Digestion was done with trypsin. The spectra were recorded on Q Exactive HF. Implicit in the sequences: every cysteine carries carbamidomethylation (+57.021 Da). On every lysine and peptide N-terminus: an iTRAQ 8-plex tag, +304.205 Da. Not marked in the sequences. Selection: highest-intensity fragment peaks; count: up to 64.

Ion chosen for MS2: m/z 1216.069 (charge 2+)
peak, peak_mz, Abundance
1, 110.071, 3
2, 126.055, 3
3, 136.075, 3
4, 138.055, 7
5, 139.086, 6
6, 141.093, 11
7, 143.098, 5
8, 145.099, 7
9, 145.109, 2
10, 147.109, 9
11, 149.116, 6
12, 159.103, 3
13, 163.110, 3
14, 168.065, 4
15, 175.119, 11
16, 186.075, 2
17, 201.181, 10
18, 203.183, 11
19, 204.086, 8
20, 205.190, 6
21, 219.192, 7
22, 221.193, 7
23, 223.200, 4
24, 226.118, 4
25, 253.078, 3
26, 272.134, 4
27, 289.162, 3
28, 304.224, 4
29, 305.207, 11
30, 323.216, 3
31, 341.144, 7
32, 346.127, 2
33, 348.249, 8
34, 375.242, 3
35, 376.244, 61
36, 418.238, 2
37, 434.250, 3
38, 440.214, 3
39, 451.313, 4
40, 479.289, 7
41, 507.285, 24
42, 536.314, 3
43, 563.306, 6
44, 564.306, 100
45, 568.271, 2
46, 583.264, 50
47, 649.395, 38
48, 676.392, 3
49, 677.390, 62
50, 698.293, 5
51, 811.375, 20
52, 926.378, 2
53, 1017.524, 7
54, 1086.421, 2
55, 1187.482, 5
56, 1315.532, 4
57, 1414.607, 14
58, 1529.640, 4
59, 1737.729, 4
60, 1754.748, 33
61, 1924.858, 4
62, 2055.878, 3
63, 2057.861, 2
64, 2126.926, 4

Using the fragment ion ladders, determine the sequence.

The uncharged mass of the precursor at m/z 1216.069 (2+) is 2430.123 Da.

y series, C-terminal end first, starting from the mass of water plus a proton (19.018):
y1 175.119: +156.101 = R
y2 289.162: +114.043 = N
y4 583.264: +294.102 = maybe F + M(+15.99), or M + Y; order not shown
y5 698.293: +115.029 = D
y6 811.375: +113.082 = L/I
y8 1086.421: +275.046 = maybe C(+57.02) + D; order not shown
y9 1187.482: +101.061 = T
y10 1315.532: +128.050 = Q
y11 1414.607: +99.075 = V
y12 1529.640: +115.033 = D
y14 1754.748: +225.108 = maybe P + Q; order not shown
y16 1924.858: +170.110 = maybe A + V, or G + L/I; order not shown
Mass difference, last y ion to MH+: 506.27 = maybe A + M, or D + S, after taking off the terminal +304.21; order not shown

We read the b series from the N-terminus, starting from a proton (1.007):
b1 376.244: +375.237 = A with the terminal +304.21
b2 507.285: +131.041 = M
b3 564.306: +57.021 = G
b4 677.390: +113.084 = L/I
b 1017.524: +340.134 = a gap of unknown composition

What the steps support is AMGL{225.108}DVQT{275.046}LD{294.102}NR; they leave the rest open. I and L are not distinguished.

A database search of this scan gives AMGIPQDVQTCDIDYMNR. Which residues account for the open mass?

The gap of 225.108 is PQ, calculated 225.111.
The gap of 275.046 is C[Carbamidomethyl]D, calculated 275.058.
The gap of 294.102 is YM, calculated 294.104.
The peptide's calculated mass is 2430.128 Da.

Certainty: 0.99
Peak assignments:
136.075 imm(Y)
175.119 y1
226.118 internal PQ
272.134 y2-17
289.162 y2
341.144 internal PQD
348.249 a1
376.244 b1
440.214 internal PQDV
479.289 a2
507.285 b2
536.314 a3
564.306 b3
568.271 internal PQDVQ
583.264 y4
649.395 a4
677.390 b4
698.293 y5
811.375 y6
1017.524 b7
1086.421 y8
1187.482 y9
1315.532 y10
1414.607 y11
1529.640 y12
1737.729 y14-17
1754.748 y14
1924.858 y16
2055.878 y17